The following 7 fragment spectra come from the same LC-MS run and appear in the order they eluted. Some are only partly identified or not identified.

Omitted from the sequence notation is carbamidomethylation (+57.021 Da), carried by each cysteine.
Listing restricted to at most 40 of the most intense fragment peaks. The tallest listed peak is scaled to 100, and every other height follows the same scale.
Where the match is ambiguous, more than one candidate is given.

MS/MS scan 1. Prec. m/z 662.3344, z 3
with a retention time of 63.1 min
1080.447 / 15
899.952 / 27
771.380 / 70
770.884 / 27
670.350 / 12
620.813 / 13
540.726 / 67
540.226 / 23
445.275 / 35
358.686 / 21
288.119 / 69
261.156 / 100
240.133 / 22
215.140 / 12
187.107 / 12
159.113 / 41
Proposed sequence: SVEKSDVPALQN[Deamidated]CPQRR - 80%; alternatively SVEKSDVPALQ[Deamidated]NCPQRR - 5%
Localization is not certain.
Peaks accounted for, assuming the first: 159.113 (a2), 187.107 (b2), 358.686 (y5++), 620.813 (y10++), 670.350 (y11++), 771.380 (y13++), 899.952 (y15++)

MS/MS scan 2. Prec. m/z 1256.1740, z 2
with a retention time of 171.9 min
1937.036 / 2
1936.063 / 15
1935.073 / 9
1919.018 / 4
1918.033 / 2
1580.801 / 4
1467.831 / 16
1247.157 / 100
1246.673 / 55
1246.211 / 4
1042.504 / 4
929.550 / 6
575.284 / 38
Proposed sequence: QAIGSEEVIDVRPADLLKPEMAK at M+2 - 60%
Peaks accounted for: 575.284 (y5), 929.550 (y8), 1042.504 (b10), 1246.673 (precursor-NH3++), 1467.831 (y13), 1580.801 (b15), 1918.033 (b18-NH3), 1935.073 (b18), 1936.063 (b18 iso1)

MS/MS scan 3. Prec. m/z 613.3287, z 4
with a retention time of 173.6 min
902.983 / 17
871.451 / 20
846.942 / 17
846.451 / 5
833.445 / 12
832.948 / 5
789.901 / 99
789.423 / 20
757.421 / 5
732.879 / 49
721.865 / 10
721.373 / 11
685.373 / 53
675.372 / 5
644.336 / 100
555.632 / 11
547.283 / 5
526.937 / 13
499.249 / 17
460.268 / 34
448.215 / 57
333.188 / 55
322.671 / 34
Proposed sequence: RFGVPAGWLDADRHILPVN[Deamidated]GTR at M+2 - 85%
Peaks accounted for: 322.671 (y6++), 333.188 (y3), 448.215 (y4), 460.268 (b4), 526.937 (b14+++), 547.283 (y5), 644.336 (y6), 675.372 (y12++), 685.373 (b7), 721.373 (b13++), 732.879 (y13++), 757.421 (y7), 789.423 (y14++), 789.901 (b14++), 846.451 (b15++), 871.451 (b8), 902.983 (b16++)

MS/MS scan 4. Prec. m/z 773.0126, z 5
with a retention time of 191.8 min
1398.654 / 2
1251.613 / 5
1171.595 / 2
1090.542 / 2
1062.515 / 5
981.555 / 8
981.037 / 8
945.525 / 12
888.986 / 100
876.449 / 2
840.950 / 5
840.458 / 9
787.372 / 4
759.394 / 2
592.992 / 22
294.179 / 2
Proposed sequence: TLDEAETIKNTQLAEELALPPVKIHCSVLAEDAIK at M+1 - 55%
Peaks accounted for: 294.179 (internal PPV), 592.992 (y16+++), 840.458 (y15++), 888.986 (y16++), 945.525 (y9), 981.037 (y18++)

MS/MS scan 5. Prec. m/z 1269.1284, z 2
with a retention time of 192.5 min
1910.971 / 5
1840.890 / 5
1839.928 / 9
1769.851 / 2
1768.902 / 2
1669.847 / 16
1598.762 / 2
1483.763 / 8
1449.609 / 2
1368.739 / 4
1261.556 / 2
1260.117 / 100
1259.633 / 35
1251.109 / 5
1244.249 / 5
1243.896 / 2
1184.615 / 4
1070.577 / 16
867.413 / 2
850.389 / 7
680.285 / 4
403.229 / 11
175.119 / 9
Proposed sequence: QMGATHAAVADDLANPASAILDIDR at M+1 - 90%
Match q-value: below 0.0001
Peaks accounted for: 175.119 (y1), 403.229 (y3), 680.285 (b7-NH3), 850.389 (b9-NH3), 867.413 (b9), 1070.577 (y10), 1184.615 (y11), 1259.633 (precursor-H2O++), 1260.117 (precursor-NH3++), 1368.739 (y13), 1449.609 (b15-NH3), 1483.763 (y14), 1598.762 (y15), 1669.847 (y16), 1768.902 (y17), 1839.928 (y18), 1910.971 (y19)

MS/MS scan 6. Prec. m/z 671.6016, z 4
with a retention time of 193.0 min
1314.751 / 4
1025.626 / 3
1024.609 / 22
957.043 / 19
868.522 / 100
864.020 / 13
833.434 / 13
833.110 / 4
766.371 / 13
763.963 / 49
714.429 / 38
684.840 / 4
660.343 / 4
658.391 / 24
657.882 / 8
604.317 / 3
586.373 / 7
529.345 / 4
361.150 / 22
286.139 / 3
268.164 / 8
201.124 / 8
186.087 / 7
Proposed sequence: ANGYQSLHTTLFGMHGVPIEIQIR at M+1 - 60%
Peaks accounted for: 186.087 (b2), 201.124 (internal SL), 529.345 (y4), 658.391 (y5), 833.110 (y22+++), 868.522 (y7), 1024.609 (y9)

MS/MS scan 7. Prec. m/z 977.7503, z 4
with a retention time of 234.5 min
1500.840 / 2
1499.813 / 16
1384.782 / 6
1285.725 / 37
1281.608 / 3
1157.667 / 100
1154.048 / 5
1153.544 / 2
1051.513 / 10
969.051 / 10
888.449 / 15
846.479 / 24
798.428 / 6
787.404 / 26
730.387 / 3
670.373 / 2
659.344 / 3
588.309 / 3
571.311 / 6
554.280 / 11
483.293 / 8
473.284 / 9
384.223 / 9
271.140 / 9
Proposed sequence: AAQLVMATETDVVLPAKPQAMQAFLTEYTGAADGQIR at M+2 - 85%
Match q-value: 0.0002
Peaks accounted for: 271.140 (b3), 384.223 (b4), 473.284 (y4), 483.293 (b5), 588.309 (y5), 659.344 (y6), 730.387 (y7), 787.404 (y8), 888.449 (y9), 1051.513 (y10), 1281.608 (y12)

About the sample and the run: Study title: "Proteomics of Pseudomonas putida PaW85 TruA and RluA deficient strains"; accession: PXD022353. This sample is of Pseudomonas putida KT2440 origin. The peptides come from proteins digested with trypsin. The peptides were measured on LTQ Orbitrap XL.